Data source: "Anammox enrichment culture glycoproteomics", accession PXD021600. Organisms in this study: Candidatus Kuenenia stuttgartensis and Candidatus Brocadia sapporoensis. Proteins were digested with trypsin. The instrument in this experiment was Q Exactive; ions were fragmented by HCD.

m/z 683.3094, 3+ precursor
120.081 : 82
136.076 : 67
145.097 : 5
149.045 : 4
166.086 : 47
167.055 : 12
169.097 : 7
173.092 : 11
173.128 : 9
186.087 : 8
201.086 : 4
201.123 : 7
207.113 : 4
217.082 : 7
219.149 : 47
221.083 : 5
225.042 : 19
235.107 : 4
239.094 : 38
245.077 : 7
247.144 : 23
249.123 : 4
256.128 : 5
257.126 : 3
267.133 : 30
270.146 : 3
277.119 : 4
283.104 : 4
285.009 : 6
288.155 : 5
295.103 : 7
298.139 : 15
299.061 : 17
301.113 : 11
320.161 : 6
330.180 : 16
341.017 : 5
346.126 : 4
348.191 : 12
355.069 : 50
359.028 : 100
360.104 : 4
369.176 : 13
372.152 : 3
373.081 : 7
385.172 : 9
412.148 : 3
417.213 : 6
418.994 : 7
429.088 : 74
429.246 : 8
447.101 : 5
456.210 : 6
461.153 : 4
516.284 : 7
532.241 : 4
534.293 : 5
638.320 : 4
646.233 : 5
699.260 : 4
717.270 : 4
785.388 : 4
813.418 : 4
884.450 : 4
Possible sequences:
1. FVTVSPAEAYTDEDGQATF, 90%
Formula: C91H130N20O34
Calculated mass: 2046.9058 Da
Error: +0.3 ppm
Bonds covered: 5 of 18
Protein: Big-1 domain-containing protein (BIY37_01210, A0A1V6M312)
Species: Candidatus Brocadia
Precursor neutral mass: 2046.906 Da
Assignments: 120.081 [imm. F], 136.076 [imm. Y], 166.086 [y1], 219.149 [a2], 247.144 [b2], 249.123 [y2-H2O], 256.128 [internal SPA], 257.126 [internal GQA], 267.133 [y2], 270.146 [internal TVS-H2O], 288.155 [internal TVS], 298.139 [internal PAE], 301.113 [internal DGQ], 320.161 [y3-H2O], 330.180 [b3-H2O], 346.126 [internal TDE], 348.191 [b3], 360.104 [internal DED], 369.176 [internal PAEA], 372.152 [internal DGQA], 385.172 [internal SPAE], 429.246 [b4-H2O], 461.153 [internal TDED], 516.284 [b5-H2O], 532.241 [internal PAEAY], 534.293 [b5], 813.418 [b8-H2O], 884.450 [b9-H2O]